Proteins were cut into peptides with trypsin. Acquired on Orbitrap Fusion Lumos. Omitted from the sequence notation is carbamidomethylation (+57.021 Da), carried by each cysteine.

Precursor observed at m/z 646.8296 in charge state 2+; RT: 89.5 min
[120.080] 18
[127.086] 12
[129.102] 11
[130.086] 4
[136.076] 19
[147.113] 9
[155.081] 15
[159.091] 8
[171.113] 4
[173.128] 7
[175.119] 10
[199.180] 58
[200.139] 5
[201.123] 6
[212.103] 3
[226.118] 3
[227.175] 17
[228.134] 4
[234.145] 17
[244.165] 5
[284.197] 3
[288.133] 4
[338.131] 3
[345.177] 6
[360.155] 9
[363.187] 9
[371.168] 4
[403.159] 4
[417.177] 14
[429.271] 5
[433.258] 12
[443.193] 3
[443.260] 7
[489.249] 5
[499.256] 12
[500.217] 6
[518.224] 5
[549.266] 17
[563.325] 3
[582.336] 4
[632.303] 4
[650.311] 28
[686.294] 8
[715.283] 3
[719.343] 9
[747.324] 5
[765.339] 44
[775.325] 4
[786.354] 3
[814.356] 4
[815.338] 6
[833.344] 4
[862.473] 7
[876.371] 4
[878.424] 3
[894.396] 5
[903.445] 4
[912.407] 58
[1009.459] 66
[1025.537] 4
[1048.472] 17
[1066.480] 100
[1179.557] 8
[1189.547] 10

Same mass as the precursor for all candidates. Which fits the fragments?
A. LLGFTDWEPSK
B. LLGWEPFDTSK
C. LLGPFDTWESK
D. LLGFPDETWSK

Candidate C, LLGPFDTWESK.

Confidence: almost certain
Peaks accounted for: 1066.48 -> y9 | 1009.46 -> y8 | 912.41 -> y7 | 199.18 -> a2 | 765.34 -> y6 | 650.31 -> y5 | 120.08 -> imm F | 549.27 -> y4 | 227.18 -> b2 | 234.15 -> y2 | 1048.47 -> y9-H2O | 155.08 -> GP internal | 417.18 -> TWE internal | 127.09 -> GP-CO internal | 129.10 -> y1-H2O | 363.19 -> y3 | 360.16 -> PFD internal | 147.11 -> y1 | 159.09 -> imm W | 1179.56 -> y10 | 345.18 -> y3-H2O | 747.32 -> y6-H2O | 894.40 -> y7-H2O | 288.13 -> TW internal | 632.30 -> y5-H2O | 130.09 -> y1-NH3 | 403.16 -> DTW internal | 171.11 -> LG internal | 284.20 -> b3